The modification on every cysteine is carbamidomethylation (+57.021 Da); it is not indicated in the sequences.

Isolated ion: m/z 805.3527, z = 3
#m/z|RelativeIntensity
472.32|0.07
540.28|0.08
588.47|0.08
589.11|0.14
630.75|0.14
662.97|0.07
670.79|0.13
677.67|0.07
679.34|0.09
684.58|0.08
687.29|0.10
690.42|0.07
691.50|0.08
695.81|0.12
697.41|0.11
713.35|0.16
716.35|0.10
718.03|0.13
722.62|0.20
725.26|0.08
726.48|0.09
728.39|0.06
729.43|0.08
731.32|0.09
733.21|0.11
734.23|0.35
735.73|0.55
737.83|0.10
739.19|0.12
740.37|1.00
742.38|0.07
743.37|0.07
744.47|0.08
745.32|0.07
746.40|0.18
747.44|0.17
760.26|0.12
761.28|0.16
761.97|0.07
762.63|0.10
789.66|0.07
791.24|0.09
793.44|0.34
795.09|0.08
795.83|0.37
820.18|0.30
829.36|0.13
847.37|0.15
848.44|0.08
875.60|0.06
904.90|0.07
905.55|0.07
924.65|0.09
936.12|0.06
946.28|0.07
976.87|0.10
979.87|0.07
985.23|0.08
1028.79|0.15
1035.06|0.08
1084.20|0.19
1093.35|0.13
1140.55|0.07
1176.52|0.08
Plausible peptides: {"TQESCGIAPLT[Phospho]PSQS[Phospho]PKPEAR": 0.80, "TQESCGIAPLT[Phospho]PS[Phospho]QSPKPEAR": 0.10}
Organism: Mus musculus | Neutral mass: 2413.036 Da
Marked peaks, assuming the first:
m/z 472.32: y4
m/z 589.11: y10++ or b5-NH3
m/z 662.97: b13-H3PO4++
m/z 679.34: y11++ or y6-H2O
m/z 697.41: y6
m/z 735.73: y12++
m/z 820.18: y14++
m/z 829.36: b8-H2O
m/z 847.37: b8
m/z 848.44: b8 isotope
m/z 904.90: y16++
m/z 936.12: y17-H3PO4++
m/z 985.23: y17++
m/z 1028.79: y18++
m/z 1093.35: y19++
m/z 1140.55: b11-H3PO4
m/z 1176.52: y10

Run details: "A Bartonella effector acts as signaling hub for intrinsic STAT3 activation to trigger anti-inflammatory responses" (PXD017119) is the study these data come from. The sample originates from Mus musculus. The sample: strain: JAWS II; extract: TiO2 phosphopeptide enrichment. Measured on LTQ Orbitrap Elite. Fragment masses are of low resolution, good to about 0.5 m/z.